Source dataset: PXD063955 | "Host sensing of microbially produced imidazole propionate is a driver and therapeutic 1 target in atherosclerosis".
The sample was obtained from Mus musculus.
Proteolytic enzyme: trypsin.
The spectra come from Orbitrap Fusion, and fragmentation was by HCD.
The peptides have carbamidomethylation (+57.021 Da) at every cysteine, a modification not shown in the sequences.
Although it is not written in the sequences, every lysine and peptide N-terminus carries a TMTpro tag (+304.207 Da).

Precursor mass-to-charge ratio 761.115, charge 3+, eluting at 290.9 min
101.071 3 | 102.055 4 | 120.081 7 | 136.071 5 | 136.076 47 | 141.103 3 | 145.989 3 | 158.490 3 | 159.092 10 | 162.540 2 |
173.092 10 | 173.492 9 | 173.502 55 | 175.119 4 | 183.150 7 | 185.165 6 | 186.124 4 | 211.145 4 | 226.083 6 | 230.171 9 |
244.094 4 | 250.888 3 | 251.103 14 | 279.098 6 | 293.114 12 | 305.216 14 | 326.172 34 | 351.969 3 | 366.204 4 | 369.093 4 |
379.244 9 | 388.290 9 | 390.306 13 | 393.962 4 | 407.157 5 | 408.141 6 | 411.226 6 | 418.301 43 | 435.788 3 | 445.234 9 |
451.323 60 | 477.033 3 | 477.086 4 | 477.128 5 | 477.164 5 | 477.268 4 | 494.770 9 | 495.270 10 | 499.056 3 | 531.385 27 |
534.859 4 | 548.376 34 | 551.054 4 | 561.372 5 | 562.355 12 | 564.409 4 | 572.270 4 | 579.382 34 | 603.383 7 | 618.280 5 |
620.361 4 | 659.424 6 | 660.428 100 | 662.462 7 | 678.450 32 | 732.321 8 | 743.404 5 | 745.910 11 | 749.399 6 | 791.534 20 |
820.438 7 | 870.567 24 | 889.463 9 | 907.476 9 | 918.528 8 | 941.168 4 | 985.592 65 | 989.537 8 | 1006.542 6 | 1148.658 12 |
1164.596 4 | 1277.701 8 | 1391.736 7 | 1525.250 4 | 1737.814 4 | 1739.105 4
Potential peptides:
#1 LIEPLDYENVIVQK, 99%
Modifications: only the fixed ones | Monoisotopic mass: 2280.3226 Da | Explained intensity: 62% | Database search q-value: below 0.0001 | Taxon: Mus musculus | Neutral mass: 2280.323 Da | Residues whose order the peaks leave open: P4-L5
Interpreted peaks: [(101.071, "immonium Q"), (102.055, "immonium E"), (136.076, "immonium Y"), (183.150, "int(PL-CO)"), (211.145, "int(PL)"), (226.083, "int(EN-H2O)"), (244.094, "int(EN)"), (251.103, "int(DY-CO)"), (279.098, "int(DY)"), (293.114, "int(YE)"), (305.216, "tag ion"), (326.172, "int(PLD)"), (390.306, "a1+"), (407.157, "int(YEN)"), (408.141, "int(DYE)"), (418.301, "b1+"), (451.323, "y1+"), (531.385, "b2+"), (561.372, "y2-H2O+"), (562.355, "y2-NH3+"), (579.382, "y2+"), (618.280, "int(PLDYE)"), (660.428, "b3+"), (678.450, "y3+"), (732.321, "int(PLDYEN)"), (791.534, "y4+"), (870.567, "b5+"), (985.592, "b6+"), (1148.658, "b7+"), (1277.701, "b8+"), (1391.736, "b9+")]